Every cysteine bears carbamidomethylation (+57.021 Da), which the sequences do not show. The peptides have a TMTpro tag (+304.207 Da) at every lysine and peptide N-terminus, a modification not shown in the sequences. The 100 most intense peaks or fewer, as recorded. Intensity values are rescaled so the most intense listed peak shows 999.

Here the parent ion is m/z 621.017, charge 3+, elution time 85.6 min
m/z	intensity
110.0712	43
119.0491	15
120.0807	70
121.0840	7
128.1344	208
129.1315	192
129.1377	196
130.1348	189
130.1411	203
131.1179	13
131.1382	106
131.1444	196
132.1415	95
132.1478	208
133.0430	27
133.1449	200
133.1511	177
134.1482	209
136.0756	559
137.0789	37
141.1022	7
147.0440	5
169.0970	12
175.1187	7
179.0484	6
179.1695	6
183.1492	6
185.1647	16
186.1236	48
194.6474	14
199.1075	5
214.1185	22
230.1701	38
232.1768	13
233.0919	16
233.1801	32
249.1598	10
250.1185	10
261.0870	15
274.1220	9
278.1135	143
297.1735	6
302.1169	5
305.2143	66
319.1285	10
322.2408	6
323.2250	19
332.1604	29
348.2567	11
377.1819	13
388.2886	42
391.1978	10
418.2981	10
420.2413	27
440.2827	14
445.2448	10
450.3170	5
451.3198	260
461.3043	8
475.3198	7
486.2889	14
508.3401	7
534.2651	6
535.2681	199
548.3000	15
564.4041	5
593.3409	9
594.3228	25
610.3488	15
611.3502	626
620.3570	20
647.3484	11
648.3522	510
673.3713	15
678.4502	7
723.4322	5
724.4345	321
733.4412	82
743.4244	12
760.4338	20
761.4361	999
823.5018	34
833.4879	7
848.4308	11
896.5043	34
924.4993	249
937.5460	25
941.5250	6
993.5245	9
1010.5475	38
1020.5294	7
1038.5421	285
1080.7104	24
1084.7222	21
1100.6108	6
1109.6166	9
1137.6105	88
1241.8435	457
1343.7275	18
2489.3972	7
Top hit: DDLLYNVICK (prob. 99%)
Mods: only the fixed ones | Share of listed intensity explained: 85% | Backbone bonds with an ion: 9 of 9 | From protein: Ephrin type-B receptor 3 (Ephb3, A6JS76) | Location: 361-370 | Order not fixed by the main ion series: none
Fragment ions: 761.4361 -> b4, 611.3502 -> y2, 136.0756 -> immonium Y, 648.3522 -> b3, 724.4345 -> y3, 1038.5421 -> b6, 451.3198 -> y1, 924.4993 -> b5, 134.1482 -> reporter ion, 132.1478 -> reporter ion, 128.1344 -> reporter ion, 130.1411 -> reporter ion, 133.1449 -> reporter ion, 535.2681 -> b2, 131.1444 -> reporter ion, 129.1377 -> reporter ion, 129.1315 -> reporter ion, 130.1348 -> reporter ion, 133.1511 -> reporter ion, 278.1135 -> internal YN, 131.1382 -> reporter ion, 132.1415 -> reporter ion, 1137.6105 -> b7, 733.4412 -> a4, 305.2143 -> cleaved tag, 186.1236 -> internal NV-CO, 1010.5475 -> a6, 137.0789 -> immonium Y 13C, 823.5018 -> y4, 896.5043 -> a5, 420.2413 -> b1, 133.0430 -> immonium C(cam), 594.3228 -> y2-NH3, 937.5460 -> y5, 214.1185 -> internal NV, 377.1819 -> internal YNV, 743.4244 -> b4-H2O, 391.1978 -> internal LYN, 250.1185 -> internal YN-CO, 1109.6166 -> a7, 593.3409 -> y2-H2O, 274.1220 -> internal IC, 1020.5294 -> b6-H2O, 1100.6108 -> y6

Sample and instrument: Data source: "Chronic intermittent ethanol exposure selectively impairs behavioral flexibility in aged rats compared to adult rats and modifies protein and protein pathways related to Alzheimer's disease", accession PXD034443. Source species: Rattus norvegicus. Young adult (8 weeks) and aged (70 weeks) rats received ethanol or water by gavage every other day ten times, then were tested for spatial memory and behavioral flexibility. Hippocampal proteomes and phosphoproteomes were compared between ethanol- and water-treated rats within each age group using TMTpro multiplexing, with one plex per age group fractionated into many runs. Recorded for this sample: material: hippocampus; time: aged (70 weeks old at start); tmt mix: ethanol gavage and water gavage rats; fraction: 7. Digestion was done with trypsin. The measurements were made on Q Exactive HF.